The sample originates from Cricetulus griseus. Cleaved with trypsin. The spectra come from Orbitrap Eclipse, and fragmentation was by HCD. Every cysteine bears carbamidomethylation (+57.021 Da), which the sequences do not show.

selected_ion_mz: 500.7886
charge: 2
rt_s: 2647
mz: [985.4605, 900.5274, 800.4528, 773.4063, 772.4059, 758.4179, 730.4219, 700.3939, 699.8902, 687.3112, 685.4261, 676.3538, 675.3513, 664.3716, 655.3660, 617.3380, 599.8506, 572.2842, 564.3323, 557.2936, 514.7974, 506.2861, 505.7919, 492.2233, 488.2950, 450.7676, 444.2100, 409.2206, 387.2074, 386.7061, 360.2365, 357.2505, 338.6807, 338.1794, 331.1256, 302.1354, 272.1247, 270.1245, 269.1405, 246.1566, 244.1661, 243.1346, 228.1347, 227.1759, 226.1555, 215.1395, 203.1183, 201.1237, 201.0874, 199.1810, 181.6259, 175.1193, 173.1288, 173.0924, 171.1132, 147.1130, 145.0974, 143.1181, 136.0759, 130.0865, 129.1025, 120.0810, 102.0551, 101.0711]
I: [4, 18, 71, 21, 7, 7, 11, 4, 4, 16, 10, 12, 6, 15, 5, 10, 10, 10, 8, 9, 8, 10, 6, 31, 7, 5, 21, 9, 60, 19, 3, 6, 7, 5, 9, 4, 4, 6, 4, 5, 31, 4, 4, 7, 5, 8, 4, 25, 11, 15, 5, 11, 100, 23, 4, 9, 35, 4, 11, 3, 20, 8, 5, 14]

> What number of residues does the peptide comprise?
9 residues in total.

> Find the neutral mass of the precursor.
It is 999.563 Da, since (m/z − 1.00728) × 2 gives that value.

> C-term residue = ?
K = lysine.

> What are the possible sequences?
TVDSQLLPK
Posterior probability: 99%

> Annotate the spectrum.
mz,ion
101.0711,imm(Q)
129.1025,y1-H2O+
130.0865,y1-NH3+
147.1130,y1+
173.1288,a2+
201.1237,b2+
226.1555,y2-H2O+
244.1661,y2+
331.1256,int. DSQ
357.2505,y3+
444.2100,int. DSQL
685.4261,y6+
800.4528,y7+
Likely co-fragmented peptide: TAEAVQGLLEQGRK (3+), giving b2+ 173.0924, b3+ 302.1354, y3+ 360.2365, y4+ 488.2950, y5+ 617.3380, y6+ 730.4219, y8+ 900.5274